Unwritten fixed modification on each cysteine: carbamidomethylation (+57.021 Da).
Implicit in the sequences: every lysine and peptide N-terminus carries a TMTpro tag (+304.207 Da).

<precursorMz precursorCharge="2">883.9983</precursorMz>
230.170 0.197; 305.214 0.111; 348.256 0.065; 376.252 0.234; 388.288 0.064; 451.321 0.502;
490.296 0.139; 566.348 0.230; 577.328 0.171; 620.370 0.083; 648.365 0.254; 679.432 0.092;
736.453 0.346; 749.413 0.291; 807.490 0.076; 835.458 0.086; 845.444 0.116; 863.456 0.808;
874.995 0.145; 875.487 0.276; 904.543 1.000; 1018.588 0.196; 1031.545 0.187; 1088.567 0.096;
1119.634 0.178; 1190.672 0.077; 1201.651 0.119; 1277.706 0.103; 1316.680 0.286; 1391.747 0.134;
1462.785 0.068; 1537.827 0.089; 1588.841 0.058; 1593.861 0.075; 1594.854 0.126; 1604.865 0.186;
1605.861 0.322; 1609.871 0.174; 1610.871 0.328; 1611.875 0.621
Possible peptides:
#1 ANSATNPAGLDK (confident, 99%)
Mods: only the fixed ones
Elemental formula: C63[13C]14H129N17[15N]4O25
Theoretical neutral mass: 1765.9820 Da
Mass error: +0.1 ppm
Matched intensity: 74%
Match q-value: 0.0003
Protein match: Testican-2 (Spock2, Q9ER58)
Protein positions: 228-239
Measured neutral mass: 1765.982 Da
Peptide ends: one end was not made by the enzyme
Order not shown by the fragments: none
Fragment annotation:
230.170 0.197 ?; 305.214 0.111 tag ion; 348.256 0.065 a1; 376.252 0.234 b1; 388.288 0.064 ?; 451.321 0.502 y1;
490.296 0.139 b2; 566.348 0.230 y2; 577.328 0.171 b3; 620.370 0.083 a4; 648.365 0.254 b4; 679.432 0.092 y3;
736.453 0.346 y4; 749.413 0.291 b5; 807.490 0.076 y5; 835.458 0.086 a6; 845.444 0.116 b6-H2O; 863.456 0.808 b6;
874.995 0.145 precursor-H2O++; 875.487 0.276 precursor-NH3++; 904.543 1.000 y6; 1018.588 0.196 y7; 1031.545 0.187 b8; 1088.567 0.096 b9;
1119.634 0.178 y8; 1190.672 0.077 y9; 1201.651 0.119 b10; 1277.706 0.103 y10; 1316.680 0.286 b11; 1391.747 0.134 y11;
1462.785 0.068 ?; 1537.827 0.089 ?; 1588.841 0.058 ?; 1593.861 0.075 ?; 1594.854 0.126 ?; 1604.865 0.186 ?;
1605.861 0.322 ?; 1609.871 0.174 ?; 1610.871 0.328 ?; 1611.875 0.621 ?

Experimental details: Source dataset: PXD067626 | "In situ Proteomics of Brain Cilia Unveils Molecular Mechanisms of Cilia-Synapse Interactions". The sample was obtained from Mus musculus. Recorded for this sample: extract: streptavidin-enriched biotinylated proteins; fraction: fraction 6. The peptides come from proteins digested with trypsin. Fragmentation was carried out by HCD.